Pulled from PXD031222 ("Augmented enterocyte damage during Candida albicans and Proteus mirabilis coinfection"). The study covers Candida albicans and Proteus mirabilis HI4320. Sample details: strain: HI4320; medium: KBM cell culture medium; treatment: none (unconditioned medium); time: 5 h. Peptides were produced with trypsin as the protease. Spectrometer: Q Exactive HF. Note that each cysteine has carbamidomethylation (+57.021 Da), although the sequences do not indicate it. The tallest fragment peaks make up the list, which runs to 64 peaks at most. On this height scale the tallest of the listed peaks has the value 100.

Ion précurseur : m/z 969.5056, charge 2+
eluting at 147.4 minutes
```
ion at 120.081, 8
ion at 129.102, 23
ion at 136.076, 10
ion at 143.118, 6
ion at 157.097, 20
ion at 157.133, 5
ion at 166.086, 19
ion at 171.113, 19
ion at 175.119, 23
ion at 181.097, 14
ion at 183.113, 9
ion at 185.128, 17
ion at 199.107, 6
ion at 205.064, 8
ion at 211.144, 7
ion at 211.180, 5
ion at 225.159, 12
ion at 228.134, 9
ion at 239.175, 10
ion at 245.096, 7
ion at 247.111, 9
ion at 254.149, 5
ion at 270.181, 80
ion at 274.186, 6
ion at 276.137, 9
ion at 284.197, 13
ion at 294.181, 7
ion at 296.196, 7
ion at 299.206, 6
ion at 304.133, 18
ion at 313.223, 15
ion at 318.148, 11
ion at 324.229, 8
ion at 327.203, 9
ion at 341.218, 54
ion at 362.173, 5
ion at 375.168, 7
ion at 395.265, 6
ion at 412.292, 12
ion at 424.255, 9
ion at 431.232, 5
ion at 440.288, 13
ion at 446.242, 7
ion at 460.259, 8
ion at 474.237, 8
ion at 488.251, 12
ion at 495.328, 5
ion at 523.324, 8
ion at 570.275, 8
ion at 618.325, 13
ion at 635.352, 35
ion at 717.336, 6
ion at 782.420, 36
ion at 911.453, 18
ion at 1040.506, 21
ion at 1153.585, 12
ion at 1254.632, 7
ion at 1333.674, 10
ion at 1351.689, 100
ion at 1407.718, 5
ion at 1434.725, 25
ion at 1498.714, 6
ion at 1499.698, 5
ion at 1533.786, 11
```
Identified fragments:
imm F 120.081
a2 129.102
imm Y 136.076
internal AV-28 143.118
b2 157.097
internal LA-28 157.133
internal AV 171.113
y1 175.119
internal PT-18 181.097
internal LA 185.128
internal PT 199.107
internal M[+15.9949]P 245.096
internal VM[+15.9949] 247.111
b3 270.181
y2 274.186
internal VLA 284.197
a4 313.223
internal AVM[+15.9949] 318.148
b4 341.218
internal PYT 362.173
a5 412.292
internal LAVM[+15.9949] 431.232
b5 440.288
b6-64 523.324
internal PTIEE 570.275
y5-17 618.325
y5 635.352
y6 782.420
y8 1040.506
y9 1153.585
y10 1254.632
y11-18 1333.674
y11 1351.689
y12-64 1434.725
y12 1498.714
y13-64 1533.786
Candidate peptides:
  GVLAVM[+15.9949]PTIEEFPYTVR [99%]
Chemical formula: C89H140N20O26S | Calculated mass: 1936.9968 Da | Matched intensity: 74% | Bond coverage: 12 of 16 | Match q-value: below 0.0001 | Species: Proteus mirabilis | Measured neutral mass: 1936.997 Da | Order not fixed by the main ion series: G1-V2, P13-T15